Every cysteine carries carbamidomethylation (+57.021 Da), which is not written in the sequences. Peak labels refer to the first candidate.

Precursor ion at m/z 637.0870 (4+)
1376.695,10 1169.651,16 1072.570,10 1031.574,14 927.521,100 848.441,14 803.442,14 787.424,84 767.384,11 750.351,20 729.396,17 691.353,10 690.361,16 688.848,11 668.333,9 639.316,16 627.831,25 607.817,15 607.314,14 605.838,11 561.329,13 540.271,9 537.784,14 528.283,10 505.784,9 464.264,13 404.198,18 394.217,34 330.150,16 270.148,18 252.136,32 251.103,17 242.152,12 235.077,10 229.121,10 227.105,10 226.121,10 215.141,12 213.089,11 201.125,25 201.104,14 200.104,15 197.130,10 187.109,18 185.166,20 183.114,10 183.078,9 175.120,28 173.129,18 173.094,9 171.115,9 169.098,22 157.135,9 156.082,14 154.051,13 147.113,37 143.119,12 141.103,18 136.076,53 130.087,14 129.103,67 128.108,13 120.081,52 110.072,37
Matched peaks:
147.113  y1+
561.329  y5+
690.361  y6+
787.424  y7+
394.217  y7++
1169.651  y11+
750.351  b6+
639.316  b11++
1376.695  b12+
688.848  b12++
129.103  y1-H2O+
130.087  y1-NH3+
528.283  y10-NH3++
252.136  internal PAT-H2O
270.148  internal PAT
540.271  internal PELEA
110.072  imm H
Putative IDs:
1. (+42.01)-AHEEQLKEAQAVPATLPELEATK (outside chance, 30%)

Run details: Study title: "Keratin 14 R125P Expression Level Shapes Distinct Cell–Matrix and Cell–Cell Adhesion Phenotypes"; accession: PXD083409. The sample comes from Homo sapiens. The proteins were cleaved with trypsin. Acquisition was done on Q Exactive HF.